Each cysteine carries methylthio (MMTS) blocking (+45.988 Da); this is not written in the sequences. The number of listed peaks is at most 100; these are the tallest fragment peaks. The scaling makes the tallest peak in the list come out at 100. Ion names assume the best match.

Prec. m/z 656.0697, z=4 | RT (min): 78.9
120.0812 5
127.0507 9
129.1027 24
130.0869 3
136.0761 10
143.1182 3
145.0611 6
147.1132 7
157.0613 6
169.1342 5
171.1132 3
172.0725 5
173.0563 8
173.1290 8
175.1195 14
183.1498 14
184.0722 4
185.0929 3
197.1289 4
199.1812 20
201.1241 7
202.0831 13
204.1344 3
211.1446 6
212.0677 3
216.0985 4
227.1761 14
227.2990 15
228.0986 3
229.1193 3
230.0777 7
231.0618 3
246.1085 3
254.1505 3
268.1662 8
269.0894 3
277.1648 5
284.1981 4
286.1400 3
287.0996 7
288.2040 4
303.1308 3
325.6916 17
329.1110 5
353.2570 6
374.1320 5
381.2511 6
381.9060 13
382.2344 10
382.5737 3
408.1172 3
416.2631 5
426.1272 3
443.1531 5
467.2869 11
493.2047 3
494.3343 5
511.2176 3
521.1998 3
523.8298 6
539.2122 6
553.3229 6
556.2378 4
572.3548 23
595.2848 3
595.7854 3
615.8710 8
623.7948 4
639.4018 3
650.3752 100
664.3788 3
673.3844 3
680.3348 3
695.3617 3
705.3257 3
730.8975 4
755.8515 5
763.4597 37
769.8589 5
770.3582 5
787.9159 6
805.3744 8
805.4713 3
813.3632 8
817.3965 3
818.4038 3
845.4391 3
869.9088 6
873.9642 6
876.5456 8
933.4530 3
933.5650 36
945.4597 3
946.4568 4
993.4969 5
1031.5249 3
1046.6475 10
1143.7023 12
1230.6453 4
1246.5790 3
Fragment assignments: 143.1182: int LG-28 | 145.0611: a_2 | 171.1132: int LG | 172.0725: int GN | 173.0563: b_2 | 173.1290: int SL-28 | 175.1195: y_1 | 183.1498: int PL-28 | 184.0722: int NS-18 | 185.0929: int SP | 199.1812: int IL-28 | 201.1241: int SL | 202.0831: int NS | 211.1446: int PL | 216.0985: int NT | 227.1761: int IL | 230.0777: int DN | 231.0618: int DD | 268.1662: int PLG | 269.0894: b_3-18 | 277.1648: y_4(2+) | 284.1981: int LGI | 287.0996: b_3 | 288.2040: y_2 | 303.1308: int SNT | 325.6916: y_5(2+) | 374.1320: b_4 | 381.2511: int PLGI | 381.9060: y_10(3+) | 382.2344: y_6(2+) | 416.2631: y_3 | 443.1531: b_5-18 | 467.2869: y_8(2+) | 494.3343: int PLGIL | 523.8298: y_9(2+) | 553.3229: y_4 | 556.2378: b_6-18 | 572.3548: y_10(2+) | 615.8710: y_11(2+) | 650.3752: y_5 | 664.3788: y_12-18(2+) | 673.3844: y_12(2+) | 730.8975: y_13(2+) | 763.4597: y_6 | 787.9159: y_14(2+) | 876.5456: y_7 | 933.5650: y_8 | 1046.6475: y_9 | 1143.7023: y_10
Proposed peptide: GDNSSLSNTGNNDDSPLGILPHQIR, 99%
Formula: C107H173N35O42; Calculated mass: 2620.2477 Da; Error: +0.7 ppm; Intensity explained: 68%; Cleavages seen: 17 of 24; Measured neutral mass: 2620.250 Da; Residues the ladder does not order: G1-D2, S5-N11

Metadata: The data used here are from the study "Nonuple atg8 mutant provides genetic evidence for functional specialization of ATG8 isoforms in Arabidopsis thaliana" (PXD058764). The sample was prepared from Arabidopsis thaliana. Sample conditions: strain: Col-0; material: seedlings, 7-day-old; extract: streptavidin pull-down of biotinylated proteins, on-bead trypsin digest. Cleavage enzyme: trypsin. Data were collected with HCD fragmentation on Orbitrap Exploris 480.